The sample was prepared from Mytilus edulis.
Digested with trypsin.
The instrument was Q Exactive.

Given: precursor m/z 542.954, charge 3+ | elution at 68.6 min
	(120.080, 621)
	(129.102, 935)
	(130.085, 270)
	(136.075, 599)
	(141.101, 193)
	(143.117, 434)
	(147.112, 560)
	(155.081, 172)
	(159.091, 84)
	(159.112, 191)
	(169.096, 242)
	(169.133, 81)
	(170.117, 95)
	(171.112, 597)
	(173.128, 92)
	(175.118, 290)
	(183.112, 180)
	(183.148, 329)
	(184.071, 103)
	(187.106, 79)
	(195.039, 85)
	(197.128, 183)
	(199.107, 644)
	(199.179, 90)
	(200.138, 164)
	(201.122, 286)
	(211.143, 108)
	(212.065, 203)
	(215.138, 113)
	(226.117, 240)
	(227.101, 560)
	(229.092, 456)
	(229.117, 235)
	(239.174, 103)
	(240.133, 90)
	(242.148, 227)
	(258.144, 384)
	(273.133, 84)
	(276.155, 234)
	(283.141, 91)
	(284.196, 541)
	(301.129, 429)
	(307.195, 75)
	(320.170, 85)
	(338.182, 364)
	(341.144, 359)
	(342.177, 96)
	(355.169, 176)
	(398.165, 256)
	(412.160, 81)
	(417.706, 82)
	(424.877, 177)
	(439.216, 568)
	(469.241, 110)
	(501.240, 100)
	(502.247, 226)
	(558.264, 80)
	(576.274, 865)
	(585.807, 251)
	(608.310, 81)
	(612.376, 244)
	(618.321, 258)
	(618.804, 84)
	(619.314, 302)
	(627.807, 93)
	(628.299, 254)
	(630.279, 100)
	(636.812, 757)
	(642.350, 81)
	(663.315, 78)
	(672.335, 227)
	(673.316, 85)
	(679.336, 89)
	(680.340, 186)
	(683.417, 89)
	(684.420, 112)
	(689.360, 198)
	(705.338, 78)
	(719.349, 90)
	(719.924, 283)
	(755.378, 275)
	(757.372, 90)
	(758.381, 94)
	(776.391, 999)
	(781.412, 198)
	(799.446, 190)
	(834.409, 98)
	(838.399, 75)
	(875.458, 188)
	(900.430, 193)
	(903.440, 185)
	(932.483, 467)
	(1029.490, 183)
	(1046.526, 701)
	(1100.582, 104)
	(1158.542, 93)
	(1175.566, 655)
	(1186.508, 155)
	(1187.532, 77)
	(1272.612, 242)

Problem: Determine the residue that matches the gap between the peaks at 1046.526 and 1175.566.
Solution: The gap comes to 129.040. The residue that fits is glutamate (E), residue mass 129.043.

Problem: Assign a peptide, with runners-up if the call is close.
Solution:
#1 LGIAPENGVSIHYEK (99%)

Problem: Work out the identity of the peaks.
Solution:
y(1) 147.11
y(2) 276.16
y(3) 439.22
y(4) 576.27
y(5) 689.36
y(6) 776.39
y(7) 875.46
y(8) 932.48
y(9) 1046.53
y(10) 1175.57
y(11) 1272.61
y(11)(2+) 636.81
y(12)(2+) 672.34
b(2) 171.11
b(3) 284.20
y(1)-H2O 129.10
y(1)-NH3 130.09
y(2)-H2O 258.14
y(4)-H2O 558.26
y(6)-H2O 758.38
y(9)-NH3 1029.49
y(10)-NH3 1158.54
y(11)-H2O(2+) 627.81
y(11)-NH3(2+) 628.30
a(2) 143.12
AP-CO internal 141.10
VS-CO internal 159.11
AP internal 169.10
SI-CO internal 173.13
SI-H2O internal 183.11
VS internal 187.11
PE-CO internal 199.11
SI internal 201.12
PE internal 227.10
GIA internal 242.15
HY-CO internal 273.13
HY internal 301.13
SIH-H2O internal 320.17
SIH internal 338.18
PEN internal 341.14
PENG internal 398.17
SIHY internal 501.24
imm Y 136.08